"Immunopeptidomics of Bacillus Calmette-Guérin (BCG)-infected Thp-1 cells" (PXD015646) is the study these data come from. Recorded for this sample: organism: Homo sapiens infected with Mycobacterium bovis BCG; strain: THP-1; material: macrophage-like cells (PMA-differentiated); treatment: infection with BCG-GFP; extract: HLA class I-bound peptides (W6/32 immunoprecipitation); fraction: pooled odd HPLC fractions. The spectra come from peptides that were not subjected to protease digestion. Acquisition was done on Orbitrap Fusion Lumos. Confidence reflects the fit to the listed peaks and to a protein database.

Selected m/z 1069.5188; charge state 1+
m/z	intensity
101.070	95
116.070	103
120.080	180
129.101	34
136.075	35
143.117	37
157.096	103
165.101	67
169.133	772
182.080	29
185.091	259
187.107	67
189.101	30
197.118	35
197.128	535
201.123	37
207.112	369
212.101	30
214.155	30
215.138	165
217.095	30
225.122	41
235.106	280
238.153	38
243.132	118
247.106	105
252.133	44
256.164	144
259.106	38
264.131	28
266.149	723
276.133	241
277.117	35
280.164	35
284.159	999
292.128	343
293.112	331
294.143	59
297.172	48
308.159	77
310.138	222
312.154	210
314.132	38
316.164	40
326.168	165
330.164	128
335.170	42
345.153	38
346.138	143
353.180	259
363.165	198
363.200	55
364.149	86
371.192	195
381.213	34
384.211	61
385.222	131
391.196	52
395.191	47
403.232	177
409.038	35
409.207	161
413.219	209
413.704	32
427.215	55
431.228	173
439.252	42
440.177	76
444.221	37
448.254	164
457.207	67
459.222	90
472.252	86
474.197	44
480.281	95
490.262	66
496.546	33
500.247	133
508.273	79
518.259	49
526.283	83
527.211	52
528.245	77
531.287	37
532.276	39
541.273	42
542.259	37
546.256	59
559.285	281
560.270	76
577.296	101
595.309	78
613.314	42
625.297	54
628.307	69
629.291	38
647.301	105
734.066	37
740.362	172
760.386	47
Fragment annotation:
* 182.080 = y1
* 310.138 = y2
* 457.207 = y3
* 740.362 = y6
* 243.132 = b2
* 330.164 = b3
* 427.215 = b4
* 526.283 = b5
* 613.314 = b6
* 760.386 = b7
* 292.128 = y2-18
* 527.211 = y4-17
* 625.297 = y5-18
* 409.207 = b4-18
* 508.273 = b5-18
* 595.309 = b6-18
* 215.138 = a2
* 101.070 = immonium Q
* 120.080 = immonium F
* 136.075 = immonium Y
Ranked matches:
* ELSPVSFQY (prob. 0.90)
Elemental formula: C50H72N10O16; Calculated mass: 1068.5128 Da; Matched intensity: 18%; Bond coverage: 7 of 8; Protein match: RWD domain-containing protein 4 (RWDD4, Q6NW29); Measured neutral mass: 1068.512 Da; Residues the ladder does not order: E1-L2